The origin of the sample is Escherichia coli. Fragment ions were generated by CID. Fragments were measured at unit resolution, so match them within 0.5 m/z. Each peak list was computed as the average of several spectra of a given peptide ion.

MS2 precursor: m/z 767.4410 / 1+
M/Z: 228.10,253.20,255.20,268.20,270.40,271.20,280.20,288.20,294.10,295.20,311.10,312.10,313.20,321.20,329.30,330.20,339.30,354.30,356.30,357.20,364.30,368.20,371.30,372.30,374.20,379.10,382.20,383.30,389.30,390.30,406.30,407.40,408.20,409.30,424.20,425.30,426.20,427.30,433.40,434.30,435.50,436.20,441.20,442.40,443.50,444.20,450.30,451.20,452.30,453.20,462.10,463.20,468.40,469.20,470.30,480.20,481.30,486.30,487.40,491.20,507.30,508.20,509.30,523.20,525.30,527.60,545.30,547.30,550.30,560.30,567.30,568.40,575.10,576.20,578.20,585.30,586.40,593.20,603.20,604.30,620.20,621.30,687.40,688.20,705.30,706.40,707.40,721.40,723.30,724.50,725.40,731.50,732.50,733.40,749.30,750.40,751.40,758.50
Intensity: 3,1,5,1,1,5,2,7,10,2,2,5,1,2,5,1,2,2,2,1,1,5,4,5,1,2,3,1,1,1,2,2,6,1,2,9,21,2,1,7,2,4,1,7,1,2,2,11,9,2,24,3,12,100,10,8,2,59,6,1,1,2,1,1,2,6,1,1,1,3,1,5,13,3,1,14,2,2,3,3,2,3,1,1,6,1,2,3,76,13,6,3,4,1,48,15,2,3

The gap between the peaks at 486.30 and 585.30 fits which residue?
Difference 99.00, in line with valine (V) (residue mass 99.07).

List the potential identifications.
Q[-17.0265]AVPTLR
Probability: 99%
Other possibilities: -

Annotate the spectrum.
y4 486.30, y5 585.30, y4-H2O 468.40, y4-NH3 469.20, b5-H2O 462.10, b6-H2O 575.10, parent-H2O 749.30, b5-H2O 13C 463.20, y4-NH3 13C 470.30, y4 13C 487.40, b6-H2O 13C 576.20, y5 13C 586.40

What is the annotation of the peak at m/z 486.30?
What appears at m/z 486.30 is y4, namely the last 4 residues (PTLR), charge 1+.

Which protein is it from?
DNA-directed RNA polymerase subunit beta (rpoB, P0A8V2), residues 688 to 694.